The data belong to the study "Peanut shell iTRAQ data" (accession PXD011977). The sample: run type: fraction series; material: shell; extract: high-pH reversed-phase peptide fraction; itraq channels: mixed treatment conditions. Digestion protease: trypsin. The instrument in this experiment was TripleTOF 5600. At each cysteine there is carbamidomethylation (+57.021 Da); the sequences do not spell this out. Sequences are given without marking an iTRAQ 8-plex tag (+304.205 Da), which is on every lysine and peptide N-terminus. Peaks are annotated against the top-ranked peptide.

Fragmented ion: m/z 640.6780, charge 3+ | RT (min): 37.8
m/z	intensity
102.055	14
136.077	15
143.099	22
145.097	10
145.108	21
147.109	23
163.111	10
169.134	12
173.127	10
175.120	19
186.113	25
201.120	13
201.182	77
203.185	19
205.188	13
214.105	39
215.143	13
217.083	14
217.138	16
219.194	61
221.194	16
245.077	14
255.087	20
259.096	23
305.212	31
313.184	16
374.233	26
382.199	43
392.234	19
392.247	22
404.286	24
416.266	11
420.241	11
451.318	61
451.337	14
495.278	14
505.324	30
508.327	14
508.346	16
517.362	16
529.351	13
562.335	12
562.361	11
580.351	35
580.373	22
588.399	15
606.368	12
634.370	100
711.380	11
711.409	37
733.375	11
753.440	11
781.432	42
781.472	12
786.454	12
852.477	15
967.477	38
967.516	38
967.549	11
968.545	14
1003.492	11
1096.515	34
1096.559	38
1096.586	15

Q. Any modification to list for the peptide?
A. No.

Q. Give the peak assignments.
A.
- 102.055: imm(E)
- 305.212: cleaved tag
- 392.247: b1
- 451.318: y1
- 505.324: b2
- 562.361: y2-H2O
- 580.351: y2
- 606.368: a3
- 634.370: b3
- 711.409: y3
- 753.440: a4
- 781.432: b4
- 852.477: b5
- 967.516: b6
- 1096.559: b7

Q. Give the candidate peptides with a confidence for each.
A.
1. SLEFADELMEK (99%)